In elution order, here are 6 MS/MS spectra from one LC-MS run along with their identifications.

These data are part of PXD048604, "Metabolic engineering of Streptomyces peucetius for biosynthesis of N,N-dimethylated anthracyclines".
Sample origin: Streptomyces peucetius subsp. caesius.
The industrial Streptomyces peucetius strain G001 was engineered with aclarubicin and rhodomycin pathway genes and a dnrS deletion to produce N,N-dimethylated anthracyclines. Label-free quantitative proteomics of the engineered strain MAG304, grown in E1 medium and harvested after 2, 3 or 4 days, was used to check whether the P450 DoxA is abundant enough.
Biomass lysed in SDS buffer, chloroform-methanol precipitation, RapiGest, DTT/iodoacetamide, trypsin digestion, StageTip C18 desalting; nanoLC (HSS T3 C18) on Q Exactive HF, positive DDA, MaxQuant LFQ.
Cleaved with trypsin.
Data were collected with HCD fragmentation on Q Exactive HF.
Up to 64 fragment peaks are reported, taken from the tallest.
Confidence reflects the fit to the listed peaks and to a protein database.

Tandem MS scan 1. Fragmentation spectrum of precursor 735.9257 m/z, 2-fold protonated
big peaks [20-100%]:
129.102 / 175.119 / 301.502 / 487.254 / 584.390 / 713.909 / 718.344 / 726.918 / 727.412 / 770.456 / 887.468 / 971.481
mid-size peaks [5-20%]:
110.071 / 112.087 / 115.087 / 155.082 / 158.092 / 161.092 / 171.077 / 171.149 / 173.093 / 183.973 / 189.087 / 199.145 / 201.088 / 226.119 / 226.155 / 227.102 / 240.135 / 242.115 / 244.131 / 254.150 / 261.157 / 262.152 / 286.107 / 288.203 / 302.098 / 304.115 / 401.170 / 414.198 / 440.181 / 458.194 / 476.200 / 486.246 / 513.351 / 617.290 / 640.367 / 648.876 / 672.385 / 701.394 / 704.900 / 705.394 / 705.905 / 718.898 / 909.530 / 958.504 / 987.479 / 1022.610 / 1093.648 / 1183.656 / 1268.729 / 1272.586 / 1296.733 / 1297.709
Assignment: TSATAIRGEAPKLR, good
Calculated monoisotopic mass: 1469.8314 Da; Mass error: +3.7 ppm; From protein: Fe-S cluster assembly ATPase SufC (sufC, A0ABY6I3L4); Residues the ladder does not order: T1-S2, A3-R7, G8-E9, P11-K12
Assignments:
* 112.087 = immonium R-NH3
* 155.082 = internal AT-H2O
* 158.092 = y1-NH3
* 161.092 = a2
* 171.077 = b2-H2O
* 173.093 = internal AT
* 175.119 = y1
* 189.087 = b2
* 201.088 = internal EA
* 226.119 = internal ATA-H2O
* 226.155 = internal PK
* 242.115 = b3-H2O
* 244.131 = internal ATA
* 288.203 = y2
* 414.198 = b5-H2O
* 513.351 = y4
* 584.390 = y5
* 648.876 = b13²⁺
* 701.394 = b7
* 726.918 = precursor-H2O²⁺
* 727.412 = precursor-NH3²⁺
* 770.456 = y7
* 887.468 = b9
* 909.530 = y8-NH3
* 958.504 = b10
* 1022.610 = y9-NH3
* 1093.648 = y10-NH3
* 1183.656 = b12
* 1268.729 = a13
* 1296.733 = b13

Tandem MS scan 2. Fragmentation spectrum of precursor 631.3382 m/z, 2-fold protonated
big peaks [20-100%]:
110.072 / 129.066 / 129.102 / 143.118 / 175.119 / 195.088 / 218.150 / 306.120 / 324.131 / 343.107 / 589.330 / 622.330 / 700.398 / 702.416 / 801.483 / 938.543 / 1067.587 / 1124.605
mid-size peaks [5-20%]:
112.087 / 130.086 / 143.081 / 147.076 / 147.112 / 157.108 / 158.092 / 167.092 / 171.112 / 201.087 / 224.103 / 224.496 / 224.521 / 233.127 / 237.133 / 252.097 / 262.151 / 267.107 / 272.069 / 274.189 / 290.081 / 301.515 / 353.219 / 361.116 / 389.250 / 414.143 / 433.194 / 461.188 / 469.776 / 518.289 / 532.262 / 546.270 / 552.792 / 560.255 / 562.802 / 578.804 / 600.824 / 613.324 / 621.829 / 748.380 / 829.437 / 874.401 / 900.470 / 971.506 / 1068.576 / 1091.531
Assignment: HGEHVLAETLR, firm
Calculated monoisotopic mass: 1260.6575 Da; Mass error: +3.5 ppm; From protein: SDR family oxidoreductase (OGH68_20920, A0ABY6ICU7); Residues the ladder does not order: T9-L10
Assignments:
* 110.072 = immonium H
* 112.087 = immonium R-NH3
* 157.108 = y1-H2O
* 158.092 = y1-NH3
* 167.092 = a2
* 175.119 = y1
* 195.088 = b2
* 201.087 = internal AE
* 237.133 = internal HV
* 267.107 = internal EH
* 306.120 = b3-H2O
* 324.131 = b3
* 389.250 = y3
* 433.194 = a4
* 461.188 = b4
* 469.776 = y8²⁺
* 518.289 = y4
* 532.262 = a5
* 560.255 = b5
* 562.802 = y10²⁺
* 589.330 = y5
* 622.330 = precursor-H2O²⁺
* 702.416 = y6
* 801.483 = y7
* 938.543 = y8
* 1067.587 = y9
* 1124.605 = y10

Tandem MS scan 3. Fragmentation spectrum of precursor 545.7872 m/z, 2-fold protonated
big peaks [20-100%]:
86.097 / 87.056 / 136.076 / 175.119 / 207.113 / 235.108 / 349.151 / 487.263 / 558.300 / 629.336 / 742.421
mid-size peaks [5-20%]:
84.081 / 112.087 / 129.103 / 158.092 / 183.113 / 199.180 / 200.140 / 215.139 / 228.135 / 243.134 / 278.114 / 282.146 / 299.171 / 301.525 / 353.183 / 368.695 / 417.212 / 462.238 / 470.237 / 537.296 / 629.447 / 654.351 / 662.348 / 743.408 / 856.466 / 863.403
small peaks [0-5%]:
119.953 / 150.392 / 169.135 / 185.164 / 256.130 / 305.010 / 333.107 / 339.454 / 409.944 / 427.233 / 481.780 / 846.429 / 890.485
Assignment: AYNLAAPASGR, firm
Calculated monoisotopic mass: 1089.5567 Da; Mass error: +2.9 ppm; From protein: Transcription termination factor Rho (rho, A0ABY6IBZ3); Residues the ladder does not order: A1-Y2, P7-G10
Assignments:
* 86.097 = immonium L/I
* 87.056 = immonium N
* 112.087 = immonium R-NH3
* 136.076 = immonium Y
* 158.092 = y1-NH3
* 175.119 = y1
* 200.140 = internal NL-CO
* 207.113 = a2
* 228.135 = internal NL
* 235.108 = b2
* 256.130 = internal PAS
* 278.114 = internal YN
* 299.171 = internal NLA
* 349.151 = b3
* 462.238 = b4
* 470.237 = y5-NH3
* 487.263 = y5
* 558.300 = y6
* 629.336 = y7
* 742.421 = y8
* 856.466 = y9

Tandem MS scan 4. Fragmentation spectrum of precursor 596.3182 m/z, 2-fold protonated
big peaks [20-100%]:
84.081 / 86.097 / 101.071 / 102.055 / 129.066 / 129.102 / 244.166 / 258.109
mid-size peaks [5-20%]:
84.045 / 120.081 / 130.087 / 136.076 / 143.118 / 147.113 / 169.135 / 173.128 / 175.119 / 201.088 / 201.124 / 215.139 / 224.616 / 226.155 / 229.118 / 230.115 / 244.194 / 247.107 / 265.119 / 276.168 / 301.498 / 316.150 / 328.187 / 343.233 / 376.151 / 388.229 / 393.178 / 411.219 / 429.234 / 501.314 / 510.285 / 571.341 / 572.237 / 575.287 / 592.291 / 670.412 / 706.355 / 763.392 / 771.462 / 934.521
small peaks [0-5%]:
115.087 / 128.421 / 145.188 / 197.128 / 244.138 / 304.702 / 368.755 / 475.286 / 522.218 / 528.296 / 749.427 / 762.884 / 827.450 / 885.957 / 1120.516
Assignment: GAEYTVDLVPK, firm
Calculated monoisotopic mass: 1190.6183 Da; Mass error: +3.0 ppm; From protein: Nitrogen regulatory protein P-II (OGH68_26505, A0ABY6ICD7); Residues the ladder does not order: G1-A2, D7-L8
Assignments:
* 84.045 = immonium E-H2O
* 84.081 = immonium K-NH3
* 86.097 = immonium L/I
* 101.071 = a2
* 102.055 = immonium E
* 129.066 = b2
* 129.102 = y1-H2O
* 130.087 = y1-NH3
* 136.076 = immonium Y
* 147.113 = y1
* 169.135 = internal VP-CO
* 173.128 = internal TV-CO
* 197.128 = internal VP
* 201.088 = internal AE
* 201.124 = internal TV
* 226.155 = y2-H2O
* 229.118 = internal DL
* 230.115 = a3
* 244.166 = y2
* 247.107 = internal YT-H2O
* 258.109 = b3
* 265.119 = internal YT
* 316.150 = internal TVD
* 328.187 = internal VDL
* 343.233 = y3
* 429.234 = internal TVDL
* 522.218 = b5
* 571.341 = y5
* 670.412 = y6
* 771.462 = y7
* 934.521 = y8

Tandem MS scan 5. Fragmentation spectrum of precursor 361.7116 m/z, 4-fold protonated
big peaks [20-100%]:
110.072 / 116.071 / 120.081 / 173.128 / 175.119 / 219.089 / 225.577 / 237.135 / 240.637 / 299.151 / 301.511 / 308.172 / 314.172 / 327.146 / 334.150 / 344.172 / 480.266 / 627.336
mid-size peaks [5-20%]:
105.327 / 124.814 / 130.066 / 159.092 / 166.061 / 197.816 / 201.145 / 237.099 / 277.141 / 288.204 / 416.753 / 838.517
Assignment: VHAPLVSLFHRPA, good
Calculated monoisotopic mass: 1442.8147 Da; Mass error: +1.8 ppm; Residues the ladder does not order: V1-H2, P4-L8, H10-A13
Assignments:
* 110.072 = immonium H
* 120.081 = immonium F
* 237.135 = b2
* 240.637 = y4²⁺
* 308.172 = b3
* 314.172 = y5²⁺
* 480.266 = y4
* 627.336 = y5

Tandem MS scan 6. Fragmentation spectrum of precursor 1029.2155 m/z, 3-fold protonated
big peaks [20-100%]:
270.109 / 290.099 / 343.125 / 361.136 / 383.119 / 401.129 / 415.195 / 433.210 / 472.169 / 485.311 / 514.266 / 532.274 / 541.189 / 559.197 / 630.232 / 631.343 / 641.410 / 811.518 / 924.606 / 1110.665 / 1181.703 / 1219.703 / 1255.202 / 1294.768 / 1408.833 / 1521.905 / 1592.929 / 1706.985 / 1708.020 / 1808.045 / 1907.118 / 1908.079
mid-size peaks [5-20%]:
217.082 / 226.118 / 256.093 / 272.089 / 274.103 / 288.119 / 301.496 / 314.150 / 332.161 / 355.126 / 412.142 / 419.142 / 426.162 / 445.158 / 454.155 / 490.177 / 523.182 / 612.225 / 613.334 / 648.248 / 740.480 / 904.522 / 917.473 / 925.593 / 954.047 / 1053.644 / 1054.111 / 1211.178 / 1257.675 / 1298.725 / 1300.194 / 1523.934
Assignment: ESSDASAPSFTVVTNALNIAGELAVRPQIK, firm
Calculated monoisotopic mass: 3084.6091 Da; Mass error: +5.0 ppm; Residues the ladder does not order: E1-S2, S3-D4, P8-F10, T11-V12, P27-K30
Assignments:
* 217.082 = b2
* 226.118 = internal PQ
* 256.093 = internal SDA-H2O
* 272.089 = internal SSD-H2O
* 274.103 = internal SDA
* 290.099 = internal SSD
* 314.150 = internal PSF-H2O
* 332.161 = internal PSF
* 361.136 = internal SSDA
* 401.129 = b4-H2O
* 419.142 = b4
* 433.210 = internal PSFT
* 472.169 = b5-H2O
* 485.311 = y4
* 490.177 = b5
* 532.274 = internal PSFTV
* 559.197 = b6-H2O
* 630.232 = b7-H2O
* 631.343 = internal PSFTVV
* 641.410 = y5
* 648.248 = b7
* 740.480 = y6
* 811.518 = y7
* 904.522 = y17²⁺
* 924.606 = y8
* 954.047 = y18²⁺
* 1053.644 = y9
* 1054.111 = y20²⁺
* 1110.665 = y10
* 1181.703 = y11
* 1211.178 = y23-NH3²⁺
* 1219.703 = y23²⁺
* 1255.202 = y24²⁺
* 1294.768 = y12
* 1298.725 = y25²⁺
* 1408.833 = y13
* 1521.905 = y14
* 1592.929 = y15
* 1706.985 = y16
* 1808.045 = y17
* 1907.118 = y18